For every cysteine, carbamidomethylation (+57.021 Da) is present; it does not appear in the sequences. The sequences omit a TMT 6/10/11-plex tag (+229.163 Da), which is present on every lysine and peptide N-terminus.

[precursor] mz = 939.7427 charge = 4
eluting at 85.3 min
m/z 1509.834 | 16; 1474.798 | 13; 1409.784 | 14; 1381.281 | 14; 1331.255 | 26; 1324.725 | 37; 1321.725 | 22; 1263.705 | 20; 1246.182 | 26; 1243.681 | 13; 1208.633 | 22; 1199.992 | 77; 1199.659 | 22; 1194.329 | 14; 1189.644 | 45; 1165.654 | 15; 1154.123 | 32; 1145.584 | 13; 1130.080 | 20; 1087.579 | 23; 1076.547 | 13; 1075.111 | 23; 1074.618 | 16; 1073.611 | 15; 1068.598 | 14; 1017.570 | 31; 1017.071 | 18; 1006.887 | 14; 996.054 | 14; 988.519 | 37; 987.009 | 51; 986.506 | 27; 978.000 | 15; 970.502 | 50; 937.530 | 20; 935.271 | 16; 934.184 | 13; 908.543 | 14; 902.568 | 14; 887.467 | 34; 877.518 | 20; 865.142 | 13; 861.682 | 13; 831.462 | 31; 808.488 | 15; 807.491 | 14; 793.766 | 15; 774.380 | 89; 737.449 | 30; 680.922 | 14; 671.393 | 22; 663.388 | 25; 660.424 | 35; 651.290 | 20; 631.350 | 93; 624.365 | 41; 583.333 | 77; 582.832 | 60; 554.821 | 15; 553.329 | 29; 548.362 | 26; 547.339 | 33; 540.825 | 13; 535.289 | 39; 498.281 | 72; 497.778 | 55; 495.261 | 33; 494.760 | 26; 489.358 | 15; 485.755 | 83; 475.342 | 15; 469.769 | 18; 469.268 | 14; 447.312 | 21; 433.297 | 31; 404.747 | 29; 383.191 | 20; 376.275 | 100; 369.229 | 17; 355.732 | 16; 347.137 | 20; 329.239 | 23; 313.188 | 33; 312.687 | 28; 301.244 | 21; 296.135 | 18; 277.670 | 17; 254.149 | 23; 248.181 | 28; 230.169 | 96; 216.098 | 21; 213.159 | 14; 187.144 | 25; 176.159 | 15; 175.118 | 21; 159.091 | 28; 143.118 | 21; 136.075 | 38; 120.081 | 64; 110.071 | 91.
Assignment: SVDDAGITVIGELGLDPGLDHMLAMETIDTAK
Estimated probability: 90%
Competing matches: nothing close
PTMs: only the fixed ones
Mass error: +0.1 ppm
From protein: Alpha-aminoadipic semialdehyde synthase, mitochondrial (Aass, Q99K67)
Observed mass: 3754.942 Da
Fragment assignments: y1 376.275 | cleaved tag 230.169 | imm(H) 110.071 | b6 774.380 | y16^2 13C 987.009 | b8-18 970.502 | b8 988.519 | b7 887.467 | y16^2 986.506 | y3 548.362 | y4 663.388 | b9 1087.579 | y9 1208.633 | y10 1321.725 | y2 447.312 | int. GLDP 383.191 | int. PGLDHM 651.290 | y6 877.518 | y16-17^2 978.000

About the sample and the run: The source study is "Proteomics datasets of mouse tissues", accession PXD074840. The sample comes from Mus musculus. The sample: strain: C57BL/6N; sex: male and female mixed in TMT set. Proteolytic enzyme: trypsin. Fragmentation by HCD; spectra measured on Orbitrap Exploris 240.